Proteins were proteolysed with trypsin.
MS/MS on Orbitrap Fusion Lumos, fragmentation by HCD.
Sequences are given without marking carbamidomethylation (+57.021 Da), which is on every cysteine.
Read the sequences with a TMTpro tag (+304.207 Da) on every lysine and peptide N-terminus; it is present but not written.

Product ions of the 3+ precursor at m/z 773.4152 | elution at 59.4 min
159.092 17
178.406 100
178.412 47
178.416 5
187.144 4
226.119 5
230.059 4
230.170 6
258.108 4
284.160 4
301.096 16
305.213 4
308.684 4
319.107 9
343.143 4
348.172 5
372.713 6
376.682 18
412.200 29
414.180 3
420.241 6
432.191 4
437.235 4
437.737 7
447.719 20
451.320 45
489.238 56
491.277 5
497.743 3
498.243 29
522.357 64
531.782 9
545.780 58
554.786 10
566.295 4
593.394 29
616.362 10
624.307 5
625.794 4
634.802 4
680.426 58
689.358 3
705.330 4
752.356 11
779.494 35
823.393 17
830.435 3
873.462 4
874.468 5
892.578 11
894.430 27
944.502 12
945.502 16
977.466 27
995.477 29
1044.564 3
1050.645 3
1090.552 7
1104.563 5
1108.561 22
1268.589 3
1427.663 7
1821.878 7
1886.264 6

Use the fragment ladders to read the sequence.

Since the precursor at m/z 773.4152 has charge 3+, its neutral mass is 2317.224 Da.

y series, C-terminal end first, starting from the mass of water plus a proton (19.018):
y1 451.320: +432.302 = K(+304.21)
y2 522.357: +71.037 = A
y3 593.394: +71.037 = A
y4 680.426: +87.032 = S
y5 779.494: +99.068 = V
y6 892.578: +113.084 = L/I
y8 1050.645: +158.067 = a gap (could be A + S, or G + T, in either order)
Whole peptide (MH+) minus the last y ion: 1267.59 = unidentified residues

From the N-terminus, the b series, with one proton (1.007) as its origin:
b(n) 491.277: +490.270 = a gap (could be W, or A + D, or E + G, after taking off the terminal +304.21, in either order)
b(n) 752.356: +261.079 = a gap (could be C(+57.02) + T, or M(+15.99) + N, in either order)
b(n) 823.393: +71.037 = A
b(n) 894.430: +71.037 = A
b(n) 995.477: +101.047 = T
b(n) 1108.561: +113.084 = L/I
b(n) 1268.589: +160.028 = C(+57.02)

Putting the steps together: {490.270}{261.079}AATLC{158.067}LVSAAK. This is not a full sequence. Read L as L or I.

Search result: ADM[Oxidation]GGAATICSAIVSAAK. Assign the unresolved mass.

490.270: [TMTpro]-AD, 490.271 by calculation
261.079: M[Oxidation]GG, 261.078 by calculation
158.067: SA, 158.069 by calculation
Calculated mass 2317.227 Da; observed 2317.224 Da.

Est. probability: 0.98
Fragment annotation: int(CSA-H2O) at 301.096, tag ion at 305.213, int(CSA) at 319.107, int(ICSA) at 432.191, y1 at 451.320, b2 at 491.277, y2 at 522.357, y3 at 593.394, y4 at 680.426, b5 at 752.356, y5 at 779.494, b6 at 823.393, b7-CH4SO at 830.435, y6 at 892.578, b7 at 894.430, b8-H2O at 977.466, b8 at 995.477, b9-CH4SO at 1044.564, y8 at 1050.645, b9-H2O at 1090.552, b9 at 1108.561, b10 at 1268.589